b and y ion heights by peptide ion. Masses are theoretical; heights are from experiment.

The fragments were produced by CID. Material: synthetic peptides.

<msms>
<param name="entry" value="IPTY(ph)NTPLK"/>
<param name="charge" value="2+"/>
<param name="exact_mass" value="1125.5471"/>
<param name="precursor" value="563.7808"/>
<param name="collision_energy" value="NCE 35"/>
<mz>211.144 357.250 458.297 507.239 555.221 770.312 815.370 916.418 980.449 1013.470</mz>
<h>1 2 5 100 16 1 2 9 2 4</h>
<ion>"b_2" "y_3" "y_4" "y_8++" "b_4" "b_6" "y_6" "y_7" "b_8" "y_8"</ion>
</msms>

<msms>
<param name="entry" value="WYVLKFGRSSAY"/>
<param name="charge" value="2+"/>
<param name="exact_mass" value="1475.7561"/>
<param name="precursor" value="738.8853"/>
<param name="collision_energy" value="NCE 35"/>
<mz>253.118 350.150 394.190 419.237 427.182 449.218 458.238 514.780 525.798 562.302 564.314 569.314 583.283 612.830 640.305 645.846 648.348 690.397 787.373 837.466 894.487 915.468 1028.552 1050.588 1127.621 1137.620 1290.684 1295.690</mz>
<h>1 35 3 2 2 31 7 5 3 9 16 4 8 10 44 13 47 4 100 13 4 65 54 7 25 2 2 2</h>
<ion>"y_2" "b_2" "y_7++" "b_6++" "y_4" "b_3" "y_8++" "y_9++" "b_8++" "b_4" "y_10++" "b_9++" "y_5" "b_10++" "y_6" "y_11++" "b_11++" "b_5" "y_7" "b_6" "b_7" "y_8" "y_9" "b_8" "y_10" "b_9" "y_11" "b_11"</ion>
</msms>

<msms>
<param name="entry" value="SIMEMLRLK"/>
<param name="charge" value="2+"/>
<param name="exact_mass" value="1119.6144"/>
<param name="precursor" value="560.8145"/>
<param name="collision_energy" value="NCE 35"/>
<mz>201.123 260.197 332.164 395.236 416.298 431.220 461.206 517.298 529.382 592.247 660.423 705.331 789.465 861.432 920.506 974.516</mz>
<h>11 5 4 2 17 4 100 8 22 2 41 1 41 17 58 17</h>
<ion>"b_2" "y_2" "b_3" "y_6++" "y_3" "b_7++" "b_4" "y_8++" "y_4" "b_5" "y_5" "b_6" "y_6" "b_7" "y_7" "b_8"</ion>
</msms>

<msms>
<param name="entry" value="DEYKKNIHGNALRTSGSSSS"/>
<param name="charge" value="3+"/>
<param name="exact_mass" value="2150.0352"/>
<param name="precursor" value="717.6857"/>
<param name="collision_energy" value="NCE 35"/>
<mz>245.077 408.140 424.167 476.738 511.199 514.762 533.760 536.235 543.272 562.271 600.294 612.247 630.800 664.330 687.342 692.354 744.363 768.348 770.405 778.373 808.411 820.929 864.445 872.458 881.432 891.457 892.956 936.472 952.469 953.990 979.988 1018.511 1023.504 1028.516 1066.512 1123.534 1260.593</mz>
<h>14 7 3 3 3 80 5 3 19 8 15 10 63 22 12 24 15 22 20 5 100 8 20 63 36 15 27 42 25 42 76 5 39 5 24 76 8</h>
<ion>"b_2" "b_3" "y_5" "y_10++" "y_6" "b_8++" "y_11++" "b_4" "b_9++" "y_12++" "b_10++" "y_7" "y_13++" "b_5" "y_14++" "b_12++" "y_15++" "y_8" "b_13++" "b_6" "y_16++" "b_14++" "b_15++" "y_17++" "y_9" "b_7" "b_16++" "b_17++" "y_10" "y_18++" "b_18++" "y_19++" "b_19++" "b_8" "y_11" "y_12" "y_13"</ion>
</msms>